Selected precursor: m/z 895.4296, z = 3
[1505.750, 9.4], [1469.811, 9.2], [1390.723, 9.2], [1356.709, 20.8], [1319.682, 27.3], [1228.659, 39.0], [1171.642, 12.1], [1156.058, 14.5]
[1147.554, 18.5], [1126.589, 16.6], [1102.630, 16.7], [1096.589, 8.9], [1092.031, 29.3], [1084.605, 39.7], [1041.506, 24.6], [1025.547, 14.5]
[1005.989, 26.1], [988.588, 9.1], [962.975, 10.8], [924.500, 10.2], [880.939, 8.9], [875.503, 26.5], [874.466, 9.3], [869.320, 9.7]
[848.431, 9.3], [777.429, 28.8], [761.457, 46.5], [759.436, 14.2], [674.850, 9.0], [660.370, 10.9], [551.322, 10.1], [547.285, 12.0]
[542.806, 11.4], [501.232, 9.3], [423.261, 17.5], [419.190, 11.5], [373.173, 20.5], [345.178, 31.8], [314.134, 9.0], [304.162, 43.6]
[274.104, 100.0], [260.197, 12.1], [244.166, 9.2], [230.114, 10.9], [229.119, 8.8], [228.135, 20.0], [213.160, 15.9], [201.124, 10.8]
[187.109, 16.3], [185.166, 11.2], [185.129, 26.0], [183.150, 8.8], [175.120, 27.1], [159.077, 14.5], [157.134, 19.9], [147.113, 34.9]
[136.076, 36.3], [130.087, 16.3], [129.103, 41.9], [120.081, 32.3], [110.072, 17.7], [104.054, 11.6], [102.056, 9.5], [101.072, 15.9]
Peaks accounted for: 274.104 [b3], 304.162 [y2], 1084.605 [y9], 1228.659 [y11], 136.076 [imm. Y], 345.178 [a4], 1092.031 [y19(2+)], 175.120 [y1], 1005.989 [y17(2+)], 1041.506 [y18(2+)], 1356.709 [y12], 373.173 [b4], 228.135 [internal VQ], 1147.554 [y20-17(2+)], 213.160 [internal VL], 101.072 [imm. Q], 159.077 [b2], 1156.058 [y20(2+)], 759.436 [y6], 1171.642 [y10], 547.285 [y4], 104.054 [imm. M], 419.190 [y3], 542.806 [y9(2+)], 185.166 [internal VL-28], 230.114 [internal QT], 660.370 [y5], 201.124 [internal LD-28], 102.056 [imm. E], 501.232 [b5], 874.466 [y7], 1469.811 [y13], 880.939 [y15(2+)], 229.119 [internal LD]
Candidates, best first:
  TGDVQTASYC[Carbamidomethyl]MLQGSPLDVLKDER selected as M+1 (confidence 90%)
Formula: C112H183N31O41S2; Matched intensity: 57%; Cleavages seen: 19 of 23; Order not fixed by the main ion series: T1-G2, S8-Y9, C10-M11, P16-L17

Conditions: This sample is of Homo sapiens origin. The sample: material: bladder tissue; method: LC-MS/MS, Q Exactive HF. Digestion of the proteins employed trypsin. MS2 fragmentation method: HCD.